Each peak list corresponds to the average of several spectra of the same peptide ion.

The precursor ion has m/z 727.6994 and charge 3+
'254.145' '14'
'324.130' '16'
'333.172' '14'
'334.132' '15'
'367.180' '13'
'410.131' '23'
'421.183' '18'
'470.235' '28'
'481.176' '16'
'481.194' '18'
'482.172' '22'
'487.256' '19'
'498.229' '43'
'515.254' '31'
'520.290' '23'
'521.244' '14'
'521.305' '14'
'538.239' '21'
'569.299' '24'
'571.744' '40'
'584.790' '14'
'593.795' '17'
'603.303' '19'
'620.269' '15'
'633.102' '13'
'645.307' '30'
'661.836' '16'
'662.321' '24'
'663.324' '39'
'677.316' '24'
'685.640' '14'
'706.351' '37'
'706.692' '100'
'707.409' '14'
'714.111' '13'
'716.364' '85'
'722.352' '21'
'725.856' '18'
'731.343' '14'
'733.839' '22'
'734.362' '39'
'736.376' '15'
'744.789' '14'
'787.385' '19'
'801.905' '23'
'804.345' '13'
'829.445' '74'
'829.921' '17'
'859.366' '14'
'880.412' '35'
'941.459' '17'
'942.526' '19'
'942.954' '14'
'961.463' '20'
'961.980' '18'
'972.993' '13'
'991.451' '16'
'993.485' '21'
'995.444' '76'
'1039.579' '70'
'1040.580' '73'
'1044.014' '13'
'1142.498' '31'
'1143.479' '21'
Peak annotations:
mz,ion
333.172,y3 +GEK
470.235,y4 +H
569.299,y5 +V
716.364,y6 +F
829.445,y7 +L
942.526,y8 +L
1039.579,y9 +P
520.290,y9^2+
593.795,y10^2+ +M[+15.9949]
254.145,b3 +PVG
515.254,b5 +NF
662.321,b6 +F
880.412,b8 +AF
995.444,b9 +D
1142.498,b10 +M[+15.9949]
584.790,y10-18^2+
498.229,b5-17
645.307,b6-17
487.256,a5
706.351,prec-64^3+
324.130,internal-HGE
334.132,internal-AFD
410.131,internal-FDM[+15.9949]
481.176,internal-AFDM[+15.9949]
481.194,internal-FAFD
707.409,internal-PLLFVH
1040.580,y9 M+1
Candidate peptides:
1. PVGNFFAFDM[+15.9949]PLLFVHGEK, near certain, 99%
Formula: C105H149N23O26S; Theoretical neutral mass: 2180.0765 Da; Matched intensity: 53%; Cleavages seen: 12 of 18; Stretches of unproven order: P1-G3, N4-F5, A7-F8, G17-K19

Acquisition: The sample analysed here came from Zea mays. Fragmentation mode: CID.